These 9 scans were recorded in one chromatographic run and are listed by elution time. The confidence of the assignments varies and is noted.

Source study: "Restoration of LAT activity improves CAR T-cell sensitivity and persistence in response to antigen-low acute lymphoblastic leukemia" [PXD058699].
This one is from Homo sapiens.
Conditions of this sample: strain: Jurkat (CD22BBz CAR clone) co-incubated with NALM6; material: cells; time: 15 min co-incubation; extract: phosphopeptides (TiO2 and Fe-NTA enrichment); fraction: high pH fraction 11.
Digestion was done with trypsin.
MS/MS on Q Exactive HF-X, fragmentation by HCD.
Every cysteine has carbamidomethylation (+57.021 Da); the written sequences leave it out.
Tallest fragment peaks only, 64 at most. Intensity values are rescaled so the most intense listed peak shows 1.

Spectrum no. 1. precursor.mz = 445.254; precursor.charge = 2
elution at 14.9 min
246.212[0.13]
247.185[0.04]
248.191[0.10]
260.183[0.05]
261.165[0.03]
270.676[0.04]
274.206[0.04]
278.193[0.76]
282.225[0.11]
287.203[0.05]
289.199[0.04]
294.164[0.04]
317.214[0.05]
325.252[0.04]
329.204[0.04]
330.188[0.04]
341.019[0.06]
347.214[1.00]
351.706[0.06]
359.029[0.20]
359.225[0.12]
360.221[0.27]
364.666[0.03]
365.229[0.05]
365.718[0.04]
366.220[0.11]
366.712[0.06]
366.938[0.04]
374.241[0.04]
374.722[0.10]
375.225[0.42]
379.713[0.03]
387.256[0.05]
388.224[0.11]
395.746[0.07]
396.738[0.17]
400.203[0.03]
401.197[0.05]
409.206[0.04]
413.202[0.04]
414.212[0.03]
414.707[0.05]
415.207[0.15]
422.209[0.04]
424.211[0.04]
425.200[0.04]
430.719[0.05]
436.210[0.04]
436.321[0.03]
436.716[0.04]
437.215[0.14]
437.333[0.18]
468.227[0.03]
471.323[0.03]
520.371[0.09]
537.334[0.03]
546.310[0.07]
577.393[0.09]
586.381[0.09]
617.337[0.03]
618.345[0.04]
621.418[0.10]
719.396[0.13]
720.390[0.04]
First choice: AVTT[Phospho]PGK[Label:2H(4)]K[Label:2H(4)] [0.55]
Fragment annotation:
y(4) 437.333
y(5)-H3PO4 520.371
y(5) 618.345
y(6)-H3PO4 621.418
y(6) 719.396

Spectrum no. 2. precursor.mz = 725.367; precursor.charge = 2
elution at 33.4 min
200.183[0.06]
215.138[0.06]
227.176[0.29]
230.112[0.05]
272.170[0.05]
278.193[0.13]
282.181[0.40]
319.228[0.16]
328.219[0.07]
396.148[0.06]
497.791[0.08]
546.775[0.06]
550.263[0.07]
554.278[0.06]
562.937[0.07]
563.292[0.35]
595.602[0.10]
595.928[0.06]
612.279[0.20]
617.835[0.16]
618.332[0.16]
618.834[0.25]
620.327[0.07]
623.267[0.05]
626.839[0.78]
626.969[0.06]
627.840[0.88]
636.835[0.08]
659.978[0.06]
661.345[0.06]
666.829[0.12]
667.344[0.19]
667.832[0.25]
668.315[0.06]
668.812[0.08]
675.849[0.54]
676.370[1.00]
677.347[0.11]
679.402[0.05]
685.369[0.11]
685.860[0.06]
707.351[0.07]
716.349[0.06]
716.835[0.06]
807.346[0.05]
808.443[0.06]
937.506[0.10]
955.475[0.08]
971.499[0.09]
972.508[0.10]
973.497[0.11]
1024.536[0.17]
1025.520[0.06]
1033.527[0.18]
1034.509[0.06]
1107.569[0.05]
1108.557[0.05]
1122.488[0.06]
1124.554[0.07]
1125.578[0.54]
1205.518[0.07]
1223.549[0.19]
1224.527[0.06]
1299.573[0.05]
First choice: LITSEEER[Label:13C(6)]S[Phospho]PAK[Label:2H(4)] [0.98]
From protein: TP53-binding protein 1 (TP53BP1, Q12888); Order not shown by the fragments: S4-S9, P10-A11
Fragment annotation:
b(2) 227.176
y(3) 319.228
b(3) 328.219
y(10)-H3PO4²⁺ 563.292
y(10)²⁺ 612.279
y(11)²⁺ 668.812
parent-H3PO4²⁺ 676.370
y(6)-H3PO4 679.402
parent-H2O²⁺ 716.349
parent-NH3²⁺ 716.835
y(7)-H3PO4 808.443
y(8)-H3PO4 937.506
y(9)-H3PO4 1024.536
b(9)-H3PO4 1033.527
y(9) 1122.488
y(10)-H3PO4 1125.578
y(10)-H2O 1205.518
y(10) 1223.549
b(11) 1299.573

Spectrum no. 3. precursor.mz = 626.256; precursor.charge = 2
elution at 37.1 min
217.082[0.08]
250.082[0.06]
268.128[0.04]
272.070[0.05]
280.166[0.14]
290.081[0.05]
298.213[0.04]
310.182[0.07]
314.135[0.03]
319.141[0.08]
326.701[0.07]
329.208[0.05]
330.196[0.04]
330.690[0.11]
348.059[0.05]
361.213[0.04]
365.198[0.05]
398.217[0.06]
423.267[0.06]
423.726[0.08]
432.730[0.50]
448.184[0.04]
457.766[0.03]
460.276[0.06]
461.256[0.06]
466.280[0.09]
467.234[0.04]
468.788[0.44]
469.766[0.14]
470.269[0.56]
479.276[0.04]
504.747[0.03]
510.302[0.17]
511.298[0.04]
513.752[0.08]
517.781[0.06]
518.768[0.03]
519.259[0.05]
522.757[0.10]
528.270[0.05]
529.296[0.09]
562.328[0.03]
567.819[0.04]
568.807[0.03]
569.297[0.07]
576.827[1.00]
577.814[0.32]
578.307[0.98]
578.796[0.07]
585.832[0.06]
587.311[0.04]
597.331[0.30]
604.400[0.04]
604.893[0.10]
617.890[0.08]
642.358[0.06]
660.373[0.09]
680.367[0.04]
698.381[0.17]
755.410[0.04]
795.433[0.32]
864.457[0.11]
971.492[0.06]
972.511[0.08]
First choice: ECS[Phospho]PTSSLER[Label:13C(6)] [0.99]
From protein: PHD and RING finger domain-containing protein 1 (PHRF1, Q9P1Y6); Order not shown by the fragments: E1-C2, E9-R10
Fragment annotation:
b(2)-H2O 272.070
b(2) 290.081
y(2) 310.182
y(7)²⁺ 398.217
y(3) 423.267
y(8)-H3PO4²⁺ 432.730
y(4) 510.302
y(5) 597.331
y(6)-H2O 680.367
y(6) 698.381
y(7) 795.433
y(8)-H3PO4 864.457

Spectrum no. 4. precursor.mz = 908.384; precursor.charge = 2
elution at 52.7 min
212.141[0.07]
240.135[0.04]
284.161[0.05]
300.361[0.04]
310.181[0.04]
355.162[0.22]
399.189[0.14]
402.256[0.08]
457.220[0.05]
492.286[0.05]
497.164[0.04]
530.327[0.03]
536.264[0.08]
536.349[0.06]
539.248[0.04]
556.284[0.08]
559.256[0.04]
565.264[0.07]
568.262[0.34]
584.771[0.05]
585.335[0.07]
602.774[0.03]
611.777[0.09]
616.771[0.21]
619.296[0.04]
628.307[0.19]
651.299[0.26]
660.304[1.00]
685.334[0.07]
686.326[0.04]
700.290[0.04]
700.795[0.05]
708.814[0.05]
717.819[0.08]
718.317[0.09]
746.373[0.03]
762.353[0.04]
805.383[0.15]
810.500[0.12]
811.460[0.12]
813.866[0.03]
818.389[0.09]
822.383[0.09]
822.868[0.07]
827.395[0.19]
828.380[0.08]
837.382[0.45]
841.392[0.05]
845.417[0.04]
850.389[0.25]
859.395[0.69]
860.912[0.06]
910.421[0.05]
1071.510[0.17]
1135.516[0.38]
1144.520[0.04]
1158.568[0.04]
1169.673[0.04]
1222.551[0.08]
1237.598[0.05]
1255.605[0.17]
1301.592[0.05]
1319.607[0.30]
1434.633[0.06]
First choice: T[Phospho]SIDPSPESHEVM[Oxidation]ER[Label:13C(6)] [0.60]; TS[Phospho]IDPSPESHEVM[Oxidation]ER[Label:13C(6)] [0.40]
These differ only in where the modification sits.
From protein: Shugoshin 2 (SGO2, Q562F6)
Fragment annotation for the leading candidate:
b(3)-H3PO4 284.161
y(2) 310.181
b(4)-H3PO4 399.189
y(3) 457.220
y(4)-CH4SO 492.286
b(4) 497.164
y(9)-CH4SO²⁺ 536.264
y(4) 556.284
y(9)-H2O²⁺ 559.256
y(9)²⁺ 568.262
y(10)-H2O²⁺ 602.774
y(10)²⁺ 611.777
y(11)-CH4SO²⁺ 628.307
y(11)-H2O²⁺ 651.299
y(11)²⁺ 660.304
y(5) 685.334
y(12)-H2O²⁺ 708.814
y(12)²⁺ 717.819
y(12)²⁺ M+1 718.317
y(6) 822.383
y(7)-CH4SO 845.417
parent-H3PO4²⁺ 859.395
y(9) 1135.516
y(10) 1222.551
y(11)-CH4SO 1255.605
y(11)-H2O 1301.592
y(11) 1319.607
y(12) 1434.633

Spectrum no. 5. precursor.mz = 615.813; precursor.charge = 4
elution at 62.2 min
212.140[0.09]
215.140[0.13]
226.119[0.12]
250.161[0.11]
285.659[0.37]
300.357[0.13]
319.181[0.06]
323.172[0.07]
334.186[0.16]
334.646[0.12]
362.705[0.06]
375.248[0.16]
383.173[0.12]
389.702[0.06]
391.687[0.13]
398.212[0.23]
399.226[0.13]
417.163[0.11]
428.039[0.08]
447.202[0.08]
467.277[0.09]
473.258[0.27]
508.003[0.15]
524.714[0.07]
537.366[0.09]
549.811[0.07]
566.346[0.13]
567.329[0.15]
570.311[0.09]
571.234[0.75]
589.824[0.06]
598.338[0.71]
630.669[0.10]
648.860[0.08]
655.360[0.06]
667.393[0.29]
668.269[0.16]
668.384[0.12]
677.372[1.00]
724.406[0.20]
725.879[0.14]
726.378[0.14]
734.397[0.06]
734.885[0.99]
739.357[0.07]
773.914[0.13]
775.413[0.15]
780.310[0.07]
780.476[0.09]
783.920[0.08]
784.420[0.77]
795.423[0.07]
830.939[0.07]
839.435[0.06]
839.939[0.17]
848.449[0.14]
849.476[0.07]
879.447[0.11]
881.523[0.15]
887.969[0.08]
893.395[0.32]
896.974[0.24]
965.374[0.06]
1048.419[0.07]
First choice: SR[Label:13C(6)]S[Phospho]PGPPQVDGTPTMSLER[Label:13C(6)]PPR[Label:13C(6)] [0.95]
From protein: Phosphoinositide 3-kinase adapter protein 1 (PIK3AP1, Q6ZUJ8); Order not shown by the fragments: S1-R2, P4-G5, T14-E18, P20-R22
Fragment annotation:
int. PQ 226.119
b(2) 250.161
b(6)-H3PO4²⁺ 285.659
b(3)-H3PO4 319.181
int. PPQ 323.172
b(7)-H3PO4²⁺ 334.186
b(6)²⁺ 334.646
y(3) 375.248
b(7)²⁺ 383.173
b(8)-H3PO4²⁺ 398.212
y(10)³⁺ 399.226
b(3) 417.163
b(8)²⁺ 447.202
b(5)-H3PO4 473.258
y(4) 537.366
y(9)²⁺ 549.811
b(6)-H3PO4 570.311
b(5) 571.234
y(10)-NH3²⁺ 589.824
y(10)²⁺ 598.338
y(17)³⁺ 630.669
y(11)²⁺ 648.860
y(12)²⁺ 677.372
y(13)-H2O²⁺ 725.879
y(13)-NH3²⁺ 726.378
y(13)²⁺ 734.885
y(14)-H2O²⁺ 775.413
y(14)²⁺ 784.420
b(8)-H3PO4 795.423
y(15)-NH3²⁺ 839.939
y(15)²⁺ 848.449
y(16)-H2O²⁺ 887.969
b(8) 893.395
y(16)²⁺ 896.974

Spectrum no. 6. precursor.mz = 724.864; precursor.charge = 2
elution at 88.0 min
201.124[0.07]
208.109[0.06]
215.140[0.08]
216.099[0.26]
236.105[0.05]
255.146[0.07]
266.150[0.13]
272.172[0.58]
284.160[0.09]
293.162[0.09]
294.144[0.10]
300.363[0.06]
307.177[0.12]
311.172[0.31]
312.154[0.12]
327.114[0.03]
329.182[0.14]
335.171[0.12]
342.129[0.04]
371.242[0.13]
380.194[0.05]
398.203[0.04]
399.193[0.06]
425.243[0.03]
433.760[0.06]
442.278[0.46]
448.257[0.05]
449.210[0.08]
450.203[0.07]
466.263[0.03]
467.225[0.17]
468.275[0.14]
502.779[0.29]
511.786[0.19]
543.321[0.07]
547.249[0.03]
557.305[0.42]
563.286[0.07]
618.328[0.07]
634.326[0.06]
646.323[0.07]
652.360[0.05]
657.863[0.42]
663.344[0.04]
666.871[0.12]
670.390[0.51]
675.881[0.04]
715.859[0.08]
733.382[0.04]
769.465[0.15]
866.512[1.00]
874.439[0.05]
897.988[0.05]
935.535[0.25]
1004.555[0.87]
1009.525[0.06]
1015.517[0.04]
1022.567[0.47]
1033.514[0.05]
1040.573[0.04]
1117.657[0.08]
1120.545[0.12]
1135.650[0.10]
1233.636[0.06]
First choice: QSISS[Phospho]PVLDAVPR [0.99]
From protein: Serine/arginine repetitive matrix protein 2 (SRRM2, Q9UQ35); Order not shown by the fragments: Q1-S2, P12-R13
Fragment annotation:
int. SI 201.124
b(2) 216.099
y(2)-NH3 255.146
y(2) 272.172
b(3)-H2O 311.172
b(3)-NH3 312.154
b(3) 329.182
y(3) 371.242
b(4)-H2O 398.203
b(4)-NH3 399.193
int. PVLD 425.243
y(8)²⁺ 433.760
y(4) 442.278
y(9)-H3PO4²⁺ 468.275
y(10)-H3PO4²⁺ 511.786
y(5) 557.305
y(6) 670.390
parent-H3PO4²⁺ 675.881
parent-H2O²⁺ 715.859
y(7) 769.465
y(8) 866.512
y(9)-H3PO4 935.535
y(10)-H3PO4 1022.567
y(9) 1033.514
y(10) 1120.545
y(11)-H3PO4 1135.650
y(11) 1233.636

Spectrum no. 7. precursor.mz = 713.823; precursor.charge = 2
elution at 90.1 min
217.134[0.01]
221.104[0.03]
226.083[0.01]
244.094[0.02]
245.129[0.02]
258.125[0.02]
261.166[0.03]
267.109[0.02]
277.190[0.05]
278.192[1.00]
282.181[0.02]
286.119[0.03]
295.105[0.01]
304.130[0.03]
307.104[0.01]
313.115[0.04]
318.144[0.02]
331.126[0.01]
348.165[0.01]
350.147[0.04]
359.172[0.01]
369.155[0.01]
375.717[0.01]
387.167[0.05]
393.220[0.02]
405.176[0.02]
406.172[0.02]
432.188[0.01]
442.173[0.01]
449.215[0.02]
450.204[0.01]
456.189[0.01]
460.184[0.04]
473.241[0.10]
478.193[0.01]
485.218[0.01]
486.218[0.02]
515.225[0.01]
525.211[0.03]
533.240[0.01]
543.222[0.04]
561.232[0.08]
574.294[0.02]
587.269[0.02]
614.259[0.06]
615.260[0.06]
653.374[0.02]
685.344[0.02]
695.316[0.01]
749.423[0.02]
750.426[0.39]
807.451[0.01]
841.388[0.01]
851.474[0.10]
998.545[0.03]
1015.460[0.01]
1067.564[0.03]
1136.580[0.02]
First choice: SSSS[Phospho]FTPFIDPR[Label:13C(6)] [0.55]; SSS[Phospho]SFTPFIDPR[Label:13C(6)] [0.15]; S[Phospho]SSSFTPFIDPR[Label:13C(6)] [0.15]; SS[Phospho]SSFTPFIDPR[Label:13C(6)] [0.10]
These differ only in where the modification sits.
From protein: Mitogen-activated protein kinase kinase kinase kinase 4 (MAP4K4, O95819)
Fragment annotation for the leading candidate:
int. PF-CO 217.134
b(3)-H2O 244.094
int. PF 245.129
y(2)-NH3 261.166
y(2) 278.192
b(4)-H3PO4 331.126
y(6)²⁺ 375.717
y(3) 393.220
int. PFID 473.241
b(5)-H3PO4 478.193
y(5) 653.374
y(6) 750.426
y(7) 851.474
y(8) 998.545
y(9)-H3PO4 1067.564

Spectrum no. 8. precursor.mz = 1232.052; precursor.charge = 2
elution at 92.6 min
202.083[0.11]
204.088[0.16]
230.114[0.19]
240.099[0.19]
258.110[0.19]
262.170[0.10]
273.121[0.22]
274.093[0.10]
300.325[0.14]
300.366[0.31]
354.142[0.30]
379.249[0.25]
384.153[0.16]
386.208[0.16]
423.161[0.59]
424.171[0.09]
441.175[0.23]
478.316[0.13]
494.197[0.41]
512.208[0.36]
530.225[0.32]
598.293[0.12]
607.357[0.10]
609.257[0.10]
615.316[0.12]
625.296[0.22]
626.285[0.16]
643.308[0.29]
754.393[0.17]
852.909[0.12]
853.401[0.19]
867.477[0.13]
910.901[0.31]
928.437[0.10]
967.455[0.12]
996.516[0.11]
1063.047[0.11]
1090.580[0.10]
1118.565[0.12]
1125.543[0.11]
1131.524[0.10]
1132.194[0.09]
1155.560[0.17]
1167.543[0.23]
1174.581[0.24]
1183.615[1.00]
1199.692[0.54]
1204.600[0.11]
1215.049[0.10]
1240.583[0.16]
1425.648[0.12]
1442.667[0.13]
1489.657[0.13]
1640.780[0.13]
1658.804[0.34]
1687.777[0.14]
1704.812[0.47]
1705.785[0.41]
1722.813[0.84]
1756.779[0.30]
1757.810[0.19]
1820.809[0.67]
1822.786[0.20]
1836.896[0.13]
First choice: EQNSALPTSS[Phospho]QDEELM[Oxidation]EVVEK[Label:2H(4)] [0.80]; EQNSALPTS[Phospho]SQDEELM[Oxidation]EVVEK[Label:2H(4)] [0.15]
These differ only in where the modification sits.
From protein: Serine/arginine repetitive matrix protein 2 (SRRM2, Q9UQ35)
Fragment annotation for the leading candidate:
int. NS 202.083
a(2) 230.114
b(2)-H2O 240.099
b(2) 258.110
y(2)-H2O 262.170
int. NSA 273.121
b(3)-H2O 354.142
y(3) 379.249
b(4)-H2O 441.175
y(4) 478.316
b(5)-H2O 512.208
b(5) 530.225
y(5) 607.357
b(6)-H2O 625.296
b(6)-NH3 626.285
b(6) 643.308
y(6) 754.393
y(7) 867.477
y(15)²⁺ 910.901
b(9) 928.437
y(16)²⁺ 967.455
y(8) 996.516
y(9) 1125.543
y(20)²⁺ 1167.543
y(10) 1240.583
y(15)-H3PO4 1722.813
y(15)-CH4SO 1756.779
y(15) 1820.809

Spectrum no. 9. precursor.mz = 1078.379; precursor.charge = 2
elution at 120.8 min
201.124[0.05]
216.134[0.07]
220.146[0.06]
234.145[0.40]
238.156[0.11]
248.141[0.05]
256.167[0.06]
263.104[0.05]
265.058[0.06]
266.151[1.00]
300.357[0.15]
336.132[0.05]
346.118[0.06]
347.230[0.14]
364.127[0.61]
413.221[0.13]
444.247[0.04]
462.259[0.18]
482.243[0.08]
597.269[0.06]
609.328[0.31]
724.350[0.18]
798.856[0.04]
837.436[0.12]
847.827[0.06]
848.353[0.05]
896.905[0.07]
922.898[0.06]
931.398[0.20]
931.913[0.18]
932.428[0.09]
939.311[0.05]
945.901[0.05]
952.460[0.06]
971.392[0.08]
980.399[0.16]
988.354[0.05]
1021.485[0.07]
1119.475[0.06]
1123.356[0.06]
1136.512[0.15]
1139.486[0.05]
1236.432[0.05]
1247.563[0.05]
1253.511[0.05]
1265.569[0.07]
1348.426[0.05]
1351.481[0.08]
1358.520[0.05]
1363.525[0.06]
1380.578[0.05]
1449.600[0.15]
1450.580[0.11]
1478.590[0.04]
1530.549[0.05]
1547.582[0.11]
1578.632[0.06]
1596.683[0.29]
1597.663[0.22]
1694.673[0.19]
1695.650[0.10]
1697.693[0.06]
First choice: S[Phospho]PVFS[Phospho]DEDS[Phospho]DLDFDISK [0.95]
From protein: U3 small nucleolar ribonucleoprotein protein MPP10 (MPHOSPH10, O00566); Order not shown by the fragments: S1-P2, F4-D6, E7-D8, S16-K17
Fragment annotation:
int. IS 201.124
y(2)-H2O 216.134
y(2) 234.145
int. DF 263.104
b(2) 265.058
b(3)-H3PO4 266.151
a(3) 336.132
b(3)-H2O 346.118
y(3) 347.230
b(3) 364.127
b(4)-H3PO4 413.221
y(4)-H2O 444.247
y(4) 462.259
y(5) 609.328
y(6) 724.350
y(7) 837.436
y(14)-H3PO4²⁺ 847.827
b(8)-H3PO4 939.311
y(16)-H3PO4²⁺ 945.901
y(8) 952.460
y(9)-H3PO4 1021.485
y(9) 1119.475
y(10)-H3PO4 1136.512
y(11)-H3PO4 1265.569
y(11) 1363.525
y(12)-H3PO4 1380.578
y(13)-H3PO4 1547.582
y(14)-H3PO4 1694.673